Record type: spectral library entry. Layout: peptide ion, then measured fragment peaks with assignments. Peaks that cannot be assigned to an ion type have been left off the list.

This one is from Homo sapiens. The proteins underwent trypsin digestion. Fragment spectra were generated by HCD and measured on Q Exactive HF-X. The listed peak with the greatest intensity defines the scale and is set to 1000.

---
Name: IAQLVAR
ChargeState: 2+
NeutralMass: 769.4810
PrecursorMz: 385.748
masses: [72.081,84.045,86.097,101.071,112.087,157.133,158.092,175.119,185.128,246.155,313.187,458.309,586.367,657.402]
heights: [205,157,1000,162,64,177,51,254,95,61,67,97,150,145]
ann: ["imm V","imm Q-NH3","imm L/I","imm Q","imm R-NH3","a2","y1-NH3","y1","b2","y2","b3","y4","y5","y6"]
Match confidence: 98%

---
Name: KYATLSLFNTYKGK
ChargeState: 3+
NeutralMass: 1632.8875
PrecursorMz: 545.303
masses: [120.081,129.102,130.086,136.075,147.112,155.081,173.092,173.128,186.123,187.143,197.127,201.123,204.133,215.138,216.097,262.119,292.162,314.217,332.227,336.152,429.226,495.288,577.330,596.337,646.351,664.364,692.372,693.352,710.383,759.433,777.440,840.421,857.450]
heights: [1000,715,72,211,148,51,58,73,47,57,45,57,121,56,35,40,51,33,67,30,52,81,37,95,83,99,35,79,199,36,95,68,103]
ann: ["imm F","y1-H2O","y1-NH3","imm Y","y1","internal AT-H2O","internal AT","internal LS-CO","y2-H2O","internal TL-CO","internal TL-H2O","internal LS","y2","internal TL","internal NT","internal FN","b2","y3-H2O","y3","internal YAT","y7²⁺","y4","b5","y5","b6-H2O","b6","y6-H2O","y6-NH3","y6","b7-H2O","b7","y7-NH3","y7"]
Match confidence: 99%

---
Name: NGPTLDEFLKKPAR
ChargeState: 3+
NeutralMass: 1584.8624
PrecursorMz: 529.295
masses: [120.081,144.076,172.071,175.119,343.208,353.143,430.278,471.303,472.271,494.800,523.622,552.313,599.401,608.855,659.379,707.905,712.484,736.419]
heights: [394,366,384,580,664,205,196,457,740,241,174,918,314,983,1000,526,185,243]
ann: ["imm F","a2","b2","y1","y3","b4-NH3","y7²⁺","y4","y12³⁺","y8²⁺","p-NH3³⁺","y9²⁺","y5","y10²⁺","y11²⁺","y12²⁺","y6","y13²⁺"]
Match confidence: 99%

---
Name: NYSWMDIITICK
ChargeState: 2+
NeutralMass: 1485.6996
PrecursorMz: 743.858
masses: [104.053,129.102,130.086,136.075,147.112,159.091,187.143,197.128,201.123,215.139,229.117,233.092,246.123,250.118,261.086,274.116,278.113,347.134,365.147,464.254,520.182,577.337,690.420,805.442,936.495,1122.550,1209.607]
heights: [82,356,78,581,138,459,110,59,132,128,109,192,65,1000,119,60,420,166,125,269,70,79,64,125,179,119,197]
ann: ["imm M","y1-H2O","y1-NH3","imm Y","y1","imm W","internal IT-CO","internal IT-H2O","internal DI-CO","internal IT","internal DI","y2-NH3","internal SW-CO","y2","b2-NH3","internal SW","b2","b3-H2O","b3","y4","internal SWMD","y5","y6","y7","y8","y9","y10"]
Match confidence: 99%

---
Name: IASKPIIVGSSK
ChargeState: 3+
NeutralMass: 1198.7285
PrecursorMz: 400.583
masses: [84.081,86.097,129.102,130.086,147.113,157.133,185.127,216.134,378.197,477.262,543.822,590.350,610.390,800.483]
heights: [194,1000,740,105,203,124,59,93,103,73,27,45,45,138]
ann: ["imm K-NH3","imm L/I","y1-H2O","y1-NH3","y1","a2","b2","y2-H2O","y4","y5","y11²⁺","y6","b6","y8"]
Match confidence: 99%